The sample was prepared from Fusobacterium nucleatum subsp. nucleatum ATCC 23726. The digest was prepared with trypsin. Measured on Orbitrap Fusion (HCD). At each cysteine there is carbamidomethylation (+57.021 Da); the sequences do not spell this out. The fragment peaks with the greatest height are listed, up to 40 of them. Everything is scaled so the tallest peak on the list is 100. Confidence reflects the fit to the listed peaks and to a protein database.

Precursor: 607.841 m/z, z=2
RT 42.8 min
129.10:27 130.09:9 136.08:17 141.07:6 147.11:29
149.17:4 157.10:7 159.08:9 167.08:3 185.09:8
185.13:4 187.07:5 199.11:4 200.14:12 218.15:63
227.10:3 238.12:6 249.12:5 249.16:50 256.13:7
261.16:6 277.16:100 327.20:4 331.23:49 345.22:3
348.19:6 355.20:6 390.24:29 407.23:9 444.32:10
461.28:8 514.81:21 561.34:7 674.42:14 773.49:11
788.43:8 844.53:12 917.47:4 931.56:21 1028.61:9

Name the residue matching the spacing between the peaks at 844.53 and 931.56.
Difference 87.03, in line with serine (S) (residue mass 87.03).

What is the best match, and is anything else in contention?
GEPSAVLNATKK
P(correct): 0.99

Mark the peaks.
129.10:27 [y_1-H2O] 130.09:9 [y_1-NH3] 136.08:17 [unknown] 141.07:6 [unknown] 147.11:29 [y_1]
149.17:4 [unknown] 157.10:7 [unknown] 159.08:9 [a_2] 167.08:3 [unknown] 185.09:8 [unknown]
185.13:4 [unknown] 187.07:5 [b_2] 199.11:4 [unknown] 200.14:12 [unknown] 218.15:63 [unknown]
227.10:3 [unknown] 238.12:6 [unknown] 249.12:5 [unknown] 249.16:50 [unknown] 256.13:7 [a_3]
261.16:6 [unknown] 277.16:100 [unknown] 327.20:4 [internal VLN] 331.23:49 [unknown] 345.22:3 [unknown]
348.19:6 [unknown] 355.20:6 [internal PSAV] 390.24:29 [unknown] 407.23:9 [unknown] 444.32:10 [unknown]
461.28:8 [unknown] 514.81:21 [y_10++] 561.34:7 [y_5] 674.42:14 [y_6] 773.49:11 [y_7]
788.43:8 [unknown] 844.53:12 [y_8] 917.47:4 [unknown] 931.56:21 [y_9] 1028.61:9 [y_10]